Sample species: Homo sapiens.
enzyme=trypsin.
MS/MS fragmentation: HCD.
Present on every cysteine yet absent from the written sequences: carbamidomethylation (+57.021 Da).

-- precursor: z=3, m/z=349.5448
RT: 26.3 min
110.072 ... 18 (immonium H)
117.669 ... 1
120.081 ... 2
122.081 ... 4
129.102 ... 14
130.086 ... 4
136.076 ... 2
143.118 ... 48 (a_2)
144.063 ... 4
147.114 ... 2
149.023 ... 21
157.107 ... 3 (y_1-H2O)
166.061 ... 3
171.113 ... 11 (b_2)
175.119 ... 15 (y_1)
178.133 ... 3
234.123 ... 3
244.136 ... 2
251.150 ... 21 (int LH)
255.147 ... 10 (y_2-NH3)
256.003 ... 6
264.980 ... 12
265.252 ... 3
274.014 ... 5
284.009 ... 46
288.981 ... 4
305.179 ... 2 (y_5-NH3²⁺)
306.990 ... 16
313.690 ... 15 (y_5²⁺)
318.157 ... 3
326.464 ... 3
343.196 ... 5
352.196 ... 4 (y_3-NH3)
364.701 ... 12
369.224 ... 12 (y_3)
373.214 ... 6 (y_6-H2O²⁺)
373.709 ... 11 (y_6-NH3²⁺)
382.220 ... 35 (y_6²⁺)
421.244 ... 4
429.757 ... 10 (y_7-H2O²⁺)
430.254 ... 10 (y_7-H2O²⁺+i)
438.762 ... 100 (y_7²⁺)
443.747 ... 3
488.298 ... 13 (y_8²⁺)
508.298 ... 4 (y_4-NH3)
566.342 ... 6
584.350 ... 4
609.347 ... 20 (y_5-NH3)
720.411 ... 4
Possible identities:
* AVLHTRPPR - 0.99
Modifications: none
Elemental formula: C46H79N17O11
Matched intensity: 65%
Backbone bonds with an ion: 6 of 8
Protein: Nocturnin (NOCT, Q9UK39)
Species: Homo sapiens
Measured neutral mass: 1045.613 Da
Order not shown by the fragments: T5-R6